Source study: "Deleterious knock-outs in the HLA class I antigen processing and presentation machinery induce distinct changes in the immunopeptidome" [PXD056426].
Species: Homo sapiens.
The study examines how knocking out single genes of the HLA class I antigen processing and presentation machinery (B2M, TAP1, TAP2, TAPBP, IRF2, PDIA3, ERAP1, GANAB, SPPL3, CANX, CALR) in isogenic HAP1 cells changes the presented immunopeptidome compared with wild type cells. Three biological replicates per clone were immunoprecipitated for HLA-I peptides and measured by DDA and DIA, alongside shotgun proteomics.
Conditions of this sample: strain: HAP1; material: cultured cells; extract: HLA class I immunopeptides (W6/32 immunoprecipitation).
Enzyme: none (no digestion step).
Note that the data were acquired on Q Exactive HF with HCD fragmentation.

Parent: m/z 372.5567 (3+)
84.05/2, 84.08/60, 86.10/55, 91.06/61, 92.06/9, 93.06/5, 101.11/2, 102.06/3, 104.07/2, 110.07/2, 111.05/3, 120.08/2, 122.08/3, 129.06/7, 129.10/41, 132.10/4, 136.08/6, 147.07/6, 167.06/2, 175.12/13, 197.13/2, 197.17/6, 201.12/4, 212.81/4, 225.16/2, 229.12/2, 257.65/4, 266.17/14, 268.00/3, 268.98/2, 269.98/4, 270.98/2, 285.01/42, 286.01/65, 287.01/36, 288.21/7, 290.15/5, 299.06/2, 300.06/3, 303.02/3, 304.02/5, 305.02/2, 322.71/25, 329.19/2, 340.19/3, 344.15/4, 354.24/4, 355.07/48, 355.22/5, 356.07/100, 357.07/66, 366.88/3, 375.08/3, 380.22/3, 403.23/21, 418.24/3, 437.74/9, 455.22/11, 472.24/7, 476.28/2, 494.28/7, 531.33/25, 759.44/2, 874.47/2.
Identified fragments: {"132.10": "y1 +I", "288.21": "y2 +R", "403.23": "y3 +D", "531.33": "y4 +K", "266.17": "y4^2+", "322.71": "y5^2+ +I", "759.44": "y6 +D", "380.22": "y6^2+", "874.47": "y7 +D", "437.74": "y7^2+", "494.28": "y8^2+ +L", "472.24": "b4", "257.65": "y4-NH3^2+", "225.16": "b2-NH3", "340.19": "b3-NH3", "455.22": "b4-NH3", "101.11": "a1", "366.88": "precursor-NH3^3+", "344.15": "int(LDD)", "84.08": "imm K-NH3", "86.10": "imm L/I"}
Candidates, best first:
1. KLDDIKDRI	99%
Modifications: none
Precursor error: +12.2 ppm
Bonds covered: 8 of 8
Protein match: Serine/threonine-protein kinase N2 (PKN2, Q16513)
Order not shown by the fragments: none